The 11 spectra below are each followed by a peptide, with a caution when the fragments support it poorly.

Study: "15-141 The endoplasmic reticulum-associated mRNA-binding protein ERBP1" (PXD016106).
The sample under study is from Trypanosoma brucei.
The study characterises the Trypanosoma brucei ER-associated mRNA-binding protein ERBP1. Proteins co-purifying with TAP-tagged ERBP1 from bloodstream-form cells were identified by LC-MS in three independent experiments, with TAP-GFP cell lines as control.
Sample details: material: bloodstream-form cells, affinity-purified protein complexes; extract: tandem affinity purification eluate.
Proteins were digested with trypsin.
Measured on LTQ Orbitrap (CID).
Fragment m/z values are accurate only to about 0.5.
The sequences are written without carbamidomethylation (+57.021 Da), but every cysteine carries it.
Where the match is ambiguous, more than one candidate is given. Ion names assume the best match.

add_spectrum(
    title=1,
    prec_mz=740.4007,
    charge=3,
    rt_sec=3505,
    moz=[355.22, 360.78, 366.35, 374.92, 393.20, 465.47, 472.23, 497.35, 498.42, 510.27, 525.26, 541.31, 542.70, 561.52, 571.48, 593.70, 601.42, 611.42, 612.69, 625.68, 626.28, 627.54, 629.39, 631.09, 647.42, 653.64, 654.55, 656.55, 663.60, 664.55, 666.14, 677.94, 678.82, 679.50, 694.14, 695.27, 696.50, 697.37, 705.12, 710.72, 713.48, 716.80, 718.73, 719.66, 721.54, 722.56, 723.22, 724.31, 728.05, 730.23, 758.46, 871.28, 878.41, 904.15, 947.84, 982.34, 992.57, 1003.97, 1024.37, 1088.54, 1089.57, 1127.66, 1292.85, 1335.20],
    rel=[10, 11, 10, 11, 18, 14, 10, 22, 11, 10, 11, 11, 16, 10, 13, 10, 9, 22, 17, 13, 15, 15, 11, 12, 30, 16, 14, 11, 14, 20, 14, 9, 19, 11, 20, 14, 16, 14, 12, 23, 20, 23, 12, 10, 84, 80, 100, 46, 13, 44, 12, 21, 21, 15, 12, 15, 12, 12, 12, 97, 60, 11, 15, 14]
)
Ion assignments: -
Proposed peptide: none found

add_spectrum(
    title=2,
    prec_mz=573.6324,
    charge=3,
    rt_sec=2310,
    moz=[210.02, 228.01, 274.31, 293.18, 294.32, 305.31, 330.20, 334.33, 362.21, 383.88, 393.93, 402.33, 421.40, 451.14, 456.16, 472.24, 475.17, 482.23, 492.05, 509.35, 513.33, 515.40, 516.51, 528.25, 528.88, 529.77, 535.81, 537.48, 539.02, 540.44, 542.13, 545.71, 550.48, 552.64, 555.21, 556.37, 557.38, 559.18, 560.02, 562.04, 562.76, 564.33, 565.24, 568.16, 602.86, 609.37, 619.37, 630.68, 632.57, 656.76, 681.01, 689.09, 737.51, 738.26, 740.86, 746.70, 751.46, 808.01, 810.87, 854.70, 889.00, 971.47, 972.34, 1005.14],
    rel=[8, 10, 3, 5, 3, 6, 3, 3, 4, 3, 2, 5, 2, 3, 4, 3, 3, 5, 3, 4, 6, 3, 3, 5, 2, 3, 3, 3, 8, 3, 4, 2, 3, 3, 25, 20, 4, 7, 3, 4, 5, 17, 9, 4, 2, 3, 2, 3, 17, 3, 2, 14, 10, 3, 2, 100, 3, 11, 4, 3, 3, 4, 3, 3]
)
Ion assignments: -
Proposed peptide: unidentified

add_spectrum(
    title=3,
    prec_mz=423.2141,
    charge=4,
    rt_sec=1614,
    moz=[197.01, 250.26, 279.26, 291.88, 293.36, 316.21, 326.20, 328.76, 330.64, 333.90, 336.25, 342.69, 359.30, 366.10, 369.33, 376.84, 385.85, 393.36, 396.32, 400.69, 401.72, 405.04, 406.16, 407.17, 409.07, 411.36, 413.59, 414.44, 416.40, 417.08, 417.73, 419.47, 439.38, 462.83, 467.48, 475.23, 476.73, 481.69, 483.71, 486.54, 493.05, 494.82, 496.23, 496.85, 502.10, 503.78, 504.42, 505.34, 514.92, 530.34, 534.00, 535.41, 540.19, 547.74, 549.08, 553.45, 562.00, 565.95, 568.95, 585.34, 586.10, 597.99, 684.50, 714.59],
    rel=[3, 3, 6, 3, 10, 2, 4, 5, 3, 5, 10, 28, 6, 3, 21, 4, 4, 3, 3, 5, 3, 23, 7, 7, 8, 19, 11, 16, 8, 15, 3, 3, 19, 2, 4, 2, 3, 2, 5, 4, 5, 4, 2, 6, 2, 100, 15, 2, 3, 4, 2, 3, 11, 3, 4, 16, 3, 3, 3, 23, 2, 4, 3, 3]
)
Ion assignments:
  439.38 y8²⁺
  503.78 y9²⁺
  336.25 y9³⁺
  553.45 y10²⁺
  369.33 y10³⁺
  585.34 b5
  684.50 b6
  342.69 b6²⁺
  293.36 b5²⁺ or y8³⁺
Proposed peptide: AREEVVEGRGDVAM(ox)R 85%

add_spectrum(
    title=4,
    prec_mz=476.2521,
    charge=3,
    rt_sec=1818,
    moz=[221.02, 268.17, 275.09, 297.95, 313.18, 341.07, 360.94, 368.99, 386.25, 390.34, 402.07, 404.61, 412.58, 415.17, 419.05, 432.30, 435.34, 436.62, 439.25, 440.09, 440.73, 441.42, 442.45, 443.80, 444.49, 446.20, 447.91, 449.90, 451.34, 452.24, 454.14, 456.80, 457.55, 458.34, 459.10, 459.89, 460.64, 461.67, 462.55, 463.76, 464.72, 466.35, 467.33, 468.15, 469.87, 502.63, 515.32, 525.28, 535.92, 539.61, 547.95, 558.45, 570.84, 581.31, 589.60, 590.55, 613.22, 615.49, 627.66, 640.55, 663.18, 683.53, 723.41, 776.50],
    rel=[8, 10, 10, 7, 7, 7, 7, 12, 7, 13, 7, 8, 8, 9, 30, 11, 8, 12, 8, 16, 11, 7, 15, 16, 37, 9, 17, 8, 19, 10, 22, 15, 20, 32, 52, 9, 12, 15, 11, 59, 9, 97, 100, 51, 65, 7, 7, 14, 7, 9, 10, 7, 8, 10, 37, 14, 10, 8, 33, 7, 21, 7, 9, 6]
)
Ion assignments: -
Proposed peptide: unassigned

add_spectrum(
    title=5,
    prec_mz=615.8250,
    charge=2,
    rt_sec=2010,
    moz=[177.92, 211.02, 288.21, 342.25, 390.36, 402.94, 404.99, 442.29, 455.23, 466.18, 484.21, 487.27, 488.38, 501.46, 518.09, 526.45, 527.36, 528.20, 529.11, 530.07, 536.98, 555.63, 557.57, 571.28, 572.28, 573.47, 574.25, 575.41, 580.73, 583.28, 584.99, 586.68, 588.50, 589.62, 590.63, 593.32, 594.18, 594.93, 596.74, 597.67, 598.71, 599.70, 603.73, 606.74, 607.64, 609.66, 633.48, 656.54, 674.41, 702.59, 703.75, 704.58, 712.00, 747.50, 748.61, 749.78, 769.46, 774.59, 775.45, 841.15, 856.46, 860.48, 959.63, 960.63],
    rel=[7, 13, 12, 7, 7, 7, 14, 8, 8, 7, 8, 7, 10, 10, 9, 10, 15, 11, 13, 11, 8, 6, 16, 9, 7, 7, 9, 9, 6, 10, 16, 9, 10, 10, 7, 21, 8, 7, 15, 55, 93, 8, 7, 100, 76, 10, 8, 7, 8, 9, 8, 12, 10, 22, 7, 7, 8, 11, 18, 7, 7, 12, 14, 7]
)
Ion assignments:
  390.36 y3
  633.48 y5
  747.50 y6
  860.48 y7
  959.63 y8
  536.98 y9²⁺
  598.71 b6
  501.46 y4-NH3
  606.74 precursor-H2O²⁺
  599.70 b6 isotope
  748.61 y6 isotope
  960.63 y8 isotope
Proposed peptide: ASIVLNDQTNR 90%

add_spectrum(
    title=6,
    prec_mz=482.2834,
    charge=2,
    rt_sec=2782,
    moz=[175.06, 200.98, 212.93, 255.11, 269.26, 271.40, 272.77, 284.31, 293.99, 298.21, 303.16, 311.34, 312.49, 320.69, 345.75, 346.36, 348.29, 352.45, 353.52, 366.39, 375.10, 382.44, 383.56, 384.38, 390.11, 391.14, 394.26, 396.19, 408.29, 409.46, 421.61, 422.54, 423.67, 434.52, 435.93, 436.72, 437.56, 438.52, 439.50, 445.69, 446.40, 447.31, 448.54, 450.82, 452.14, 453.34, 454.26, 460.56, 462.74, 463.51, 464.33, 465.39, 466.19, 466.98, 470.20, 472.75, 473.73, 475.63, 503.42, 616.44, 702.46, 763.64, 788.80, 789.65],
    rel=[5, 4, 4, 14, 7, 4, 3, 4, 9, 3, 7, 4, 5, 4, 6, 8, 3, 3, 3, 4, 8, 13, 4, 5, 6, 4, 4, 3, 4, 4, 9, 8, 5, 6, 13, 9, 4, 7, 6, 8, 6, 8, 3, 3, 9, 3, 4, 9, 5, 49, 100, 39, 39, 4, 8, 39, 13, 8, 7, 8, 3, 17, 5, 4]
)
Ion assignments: -
Proposed peptide: no peptide assigned

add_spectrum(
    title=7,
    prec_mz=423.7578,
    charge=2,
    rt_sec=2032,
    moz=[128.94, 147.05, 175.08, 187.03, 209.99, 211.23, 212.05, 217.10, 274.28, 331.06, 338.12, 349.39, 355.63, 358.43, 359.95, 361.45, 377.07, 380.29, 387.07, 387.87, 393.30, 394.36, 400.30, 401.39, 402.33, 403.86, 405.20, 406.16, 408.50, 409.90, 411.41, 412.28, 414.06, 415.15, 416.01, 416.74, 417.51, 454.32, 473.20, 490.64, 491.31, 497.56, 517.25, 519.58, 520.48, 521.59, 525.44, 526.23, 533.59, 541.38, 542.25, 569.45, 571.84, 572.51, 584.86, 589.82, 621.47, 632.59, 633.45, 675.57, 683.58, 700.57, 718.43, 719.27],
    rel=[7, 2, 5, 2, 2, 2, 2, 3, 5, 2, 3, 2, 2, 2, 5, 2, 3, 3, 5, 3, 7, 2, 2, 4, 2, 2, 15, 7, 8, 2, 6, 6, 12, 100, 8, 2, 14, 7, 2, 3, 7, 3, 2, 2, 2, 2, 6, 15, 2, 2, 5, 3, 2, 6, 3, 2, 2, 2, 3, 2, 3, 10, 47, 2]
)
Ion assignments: -
Proposed peptide: unassigned

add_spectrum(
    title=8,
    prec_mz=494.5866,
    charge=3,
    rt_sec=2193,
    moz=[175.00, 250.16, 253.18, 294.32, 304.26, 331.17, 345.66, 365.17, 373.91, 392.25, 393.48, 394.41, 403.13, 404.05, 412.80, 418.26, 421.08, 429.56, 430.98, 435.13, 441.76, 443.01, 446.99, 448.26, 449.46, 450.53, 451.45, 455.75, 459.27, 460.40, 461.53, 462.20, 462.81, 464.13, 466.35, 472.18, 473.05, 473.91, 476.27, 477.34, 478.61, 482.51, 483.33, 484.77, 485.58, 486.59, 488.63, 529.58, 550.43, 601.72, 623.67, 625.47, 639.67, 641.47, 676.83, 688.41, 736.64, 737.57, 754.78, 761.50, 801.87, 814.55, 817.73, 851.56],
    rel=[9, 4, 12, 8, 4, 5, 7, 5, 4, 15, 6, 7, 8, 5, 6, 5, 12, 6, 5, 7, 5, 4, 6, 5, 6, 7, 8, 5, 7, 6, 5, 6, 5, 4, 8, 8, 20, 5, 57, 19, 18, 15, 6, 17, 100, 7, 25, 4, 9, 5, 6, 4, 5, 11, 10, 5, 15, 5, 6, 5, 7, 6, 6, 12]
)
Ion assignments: -
Proposed peptide: unassigned

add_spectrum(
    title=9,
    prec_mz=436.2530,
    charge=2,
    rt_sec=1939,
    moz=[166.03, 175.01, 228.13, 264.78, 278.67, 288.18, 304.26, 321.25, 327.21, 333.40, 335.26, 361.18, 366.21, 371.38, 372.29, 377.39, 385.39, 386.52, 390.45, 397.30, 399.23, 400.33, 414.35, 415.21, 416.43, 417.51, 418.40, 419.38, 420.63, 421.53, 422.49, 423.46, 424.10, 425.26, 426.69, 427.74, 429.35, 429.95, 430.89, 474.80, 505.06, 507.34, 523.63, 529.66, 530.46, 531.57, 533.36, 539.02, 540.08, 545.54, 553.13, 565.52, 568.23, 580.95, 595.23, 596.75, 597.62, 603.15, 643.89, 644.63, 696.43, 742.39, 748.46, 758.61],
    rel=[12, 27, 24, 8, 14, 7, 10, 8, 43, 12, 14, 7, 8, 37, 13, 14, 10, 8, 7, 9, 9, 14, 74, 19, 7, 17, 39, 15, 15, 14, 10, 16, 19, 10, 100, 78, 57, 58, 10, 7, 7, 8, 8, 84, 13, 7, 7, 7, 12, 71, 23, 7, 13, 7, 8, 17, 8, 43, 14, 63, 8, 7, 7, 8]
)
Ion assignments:
  175.01 y1
  304.26 y2
  545.54 y4
  644.63 y5
  758.61 y6
  228.13 b2
  327.21 b3
  568.23 b5
Proposed peptide: INVIQER 60%

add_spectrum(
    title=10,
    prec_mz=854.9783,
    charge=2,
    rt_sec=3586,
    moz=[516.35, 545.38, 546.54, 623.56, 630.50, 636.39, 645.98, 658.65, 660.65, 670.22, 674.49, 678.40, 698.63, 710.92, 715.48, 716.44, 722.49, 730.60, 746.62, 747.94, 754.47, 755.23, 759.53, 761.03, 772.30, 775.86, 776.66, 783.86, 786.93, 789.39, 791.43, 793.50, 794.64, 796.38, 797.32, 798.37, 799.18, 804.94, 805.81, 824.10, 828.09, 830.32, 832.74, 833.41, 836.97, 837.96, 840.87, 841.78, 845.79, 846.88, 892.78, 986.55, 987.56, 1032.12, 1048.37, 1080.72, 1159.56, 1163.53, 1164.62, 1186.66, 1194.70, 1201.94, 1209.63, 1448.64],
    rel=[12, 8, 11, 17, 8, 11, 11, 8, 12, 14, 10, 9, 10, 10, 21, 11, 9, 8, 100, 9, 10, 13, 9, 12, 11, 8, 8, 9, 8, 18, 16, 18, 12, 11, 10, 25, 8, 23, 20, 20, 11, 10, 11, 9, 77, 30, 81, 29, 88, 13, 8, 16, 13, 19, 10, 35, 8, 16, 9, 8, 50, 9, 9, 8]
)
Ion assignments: -
Proposed peptide: unidentified

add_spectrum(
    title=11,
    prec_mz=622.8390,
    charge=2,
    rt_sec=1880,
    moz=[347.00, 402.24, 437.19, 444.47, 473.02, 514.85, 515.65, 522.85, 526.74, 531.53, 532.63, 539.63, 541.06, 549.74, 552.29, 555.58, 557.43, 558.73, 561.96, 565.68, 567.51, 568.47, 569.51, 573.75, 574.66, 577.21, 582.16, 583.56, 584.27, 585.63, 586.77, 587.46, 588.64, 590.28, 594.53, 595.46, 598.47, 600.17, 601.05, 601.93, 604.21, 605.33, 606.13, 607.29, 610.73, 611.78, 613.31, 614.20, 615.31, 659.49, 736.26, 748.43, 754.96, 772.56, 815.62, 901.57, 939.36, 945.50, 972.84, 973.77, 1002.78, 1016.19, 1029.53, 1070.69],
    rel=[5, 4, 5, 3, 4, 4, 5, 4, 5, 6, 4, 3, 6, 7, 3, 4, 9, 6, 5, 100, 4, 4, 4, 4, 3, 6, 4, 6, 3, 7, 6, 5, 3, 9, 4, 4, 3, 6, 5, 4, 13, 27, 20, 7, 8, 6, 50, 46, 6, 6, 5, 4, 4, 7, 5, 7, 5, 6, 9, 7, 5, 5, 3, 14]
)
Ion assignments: -
Proposed peptide: unassigned